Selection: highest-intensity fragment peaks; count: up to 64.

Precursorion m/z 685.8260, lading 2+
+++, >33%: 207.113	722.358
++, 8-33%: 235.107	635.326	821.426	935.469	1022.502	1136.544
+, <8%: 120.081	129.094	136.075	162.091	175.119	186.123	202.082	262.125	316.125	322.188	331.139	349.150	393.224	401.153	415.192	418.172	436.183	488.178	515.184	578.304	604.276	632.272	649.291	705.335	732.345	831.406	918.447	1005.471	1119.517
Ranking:
1) SFNSNVSGGQAFR | 0.99
PTMs: none; Molecular formula: C58H87N19O20; Mass error: -0.0 ppm; Explained intensity: 93%; Backbone bonds with an ion: 10 of 12; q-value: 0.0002; Measured neutral mass: 1369.637 Da; Residues the ladder does not order: S1-F2, G9-Q10
Explained peaks: y1 = 175.119; y2 = 322.188; y3 = 393.224; y5 = 578.304; y6 = 635.326; y7 = 722.358; y8 = 821.426; y9 = 935.469; y10 = 1022.502; y11 = 1136.544; b2 = 235.107; b3 = 349.150; b4 = 436.183; b6 = 649.291; y7-NH3 = 705.335; y9-NH3 = 918.447; y10-NH3 = 1005.471; y11-NH3 = 1119.517; b3-H2O = 331.139; b4-H2O = 418.172; b6-NH3 = 632.272; a2 = 207.113; internal-NS = 202.082; internal-NSN = 316.125; internal-NSNV = 415.192; imm. F = 120.081

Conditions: Proteins were proteolysed with trypsin.